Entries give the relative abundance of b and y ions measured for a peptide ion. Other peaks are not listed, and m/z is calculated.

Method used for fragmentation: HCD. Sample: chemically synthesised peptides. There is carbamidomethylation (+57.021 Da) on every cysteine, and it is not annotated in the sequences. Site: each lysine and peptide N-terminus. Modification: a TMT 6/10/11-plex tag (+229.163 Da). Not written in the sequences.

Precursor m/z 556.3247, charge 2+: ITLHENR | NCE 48
175.1190 ... 760 (y1+)
289.1619 ... 720 (y2+)
343.2543 ... 500 (b1+)
347.7261 ... 90 (b4++)
412.2474 ... 90 (b5++)
418.2045 ... 110 (y3+)
444.3019 ... 1000 (b2+)
555.2634 ... 140 (y4+)
557.3860 ... 760 (b3+)
668.3475 ... 60 (y5+)
694.4449 ... 80 (b4+)
769.3951 ... 160 (y6+)

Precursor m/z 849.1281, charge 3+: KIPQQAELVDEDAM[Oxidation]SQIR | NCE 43
175.1190 ... 520 (y1+)
288.2030 ... 110 (y2+)
294.2177 ... 610 (b1++)
350.7597 ... 550 (b2++)
399.2861 ... 70 (b3++)
416.2616 ... 240 (y3+)
463.3154 ... 680 (b4++)
503.2936 ... 280 (y4+)
527.3447 ... 1000 (b5++)
562.8632 ... 560 (b6++)
587.4281 ... 920 (b1+)
627.3845 ... 850 (b7++)
650.3290 ... 30 (y5+)
683.9266 ... 250 (b8++)
700.5121 ... 390 (b2+)
721.3661 ... 50 (y6+)
733.4608 ... 50 (b9++)
790.9742 ... 70 (b10++)
913.0090 ... 30 (b12++)
925.6235 ... 100 (b4+)
1053.6821 ... 30 (b5+)
1124.7192 ... 30 (b6+)
1179.5310 ... 20 (y10+)
1253.7618 ... 30 (b7+)

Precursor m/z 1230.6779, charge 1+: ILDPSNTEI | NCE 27
343.2543 ... 90 (b1+)
456.3383 ... 110 (b2+)
571.3653 ... 1000 (b3+)
660.3199 ... 100 (y6+)
668.4180 ... 10 (b4+)
755.4501 ... 40 (b5+)
775.3469 ... 20 (y7+)
869.4930 ... 70 (b6+)
888.4309 ... 20 (y8+)
970.5406 ... 70 (b7+)
1099.5833 ... 110 (b8+)

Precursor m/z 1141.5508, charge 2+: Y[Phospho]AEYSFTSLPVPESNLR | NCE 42
175.1190 ... 810 (y1+)
288.2030 ... 160 (y2+)
402.2459 ... 110 (y3+)
473.1999 ... 1000 (b1+)
489.2780 ... 730 (y4+)
544.2370 ... 520 (b2+)
673.2796 ... 980 (b3+)
715.3734 ... 860 (y6+)
814.4418 ... 80 (y7+)
836.3429 ... 480 (b4+)
911.4945 ... 920 (y8+)
923.3749 ... 260 (b5+)
1070.4434 ... 110 (b6+)
1111.6106 ... 210 (y10+)
1171.4910 ... 60 (b7+)
1212.6583 ... 150 (y11+)
1359.7267 ... 130 (y12+)
1446.7587 ... 160 (y13+)
1609.8220 ... 140 (y14+)
1809.9017 ... 60 (y16+)

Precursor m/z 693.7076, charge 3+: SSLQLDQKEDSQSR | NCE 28
175.1190 ... 64 (y1+)
317.2022 ... 43 (b1+)
404.2343 ... 43 (b2+)
477.2416 ... 489 (y4+)
517.3184 ... 43 (b3+)
592.2686 ... 64 (y5+)
603.8174 ... 1000 (y8++)
645.3769 ... 64 (b4+)
661.3309 ... 64 (y9++)
679.9058 ... 85 (b8++)
721.3111 ... 21 (y6+)
744.4271 ... 106 (b9++)
758.4610 ... 21 (b5+)
781.9022 ... 21 (y11++)
801.9406 ... 532 (b10++)
873.4879 ... 298 (b6+)
881.9603 ... 43 (y13++)
909.4859 ... 43 (b12++)
953.0019 ... 43 (b13++)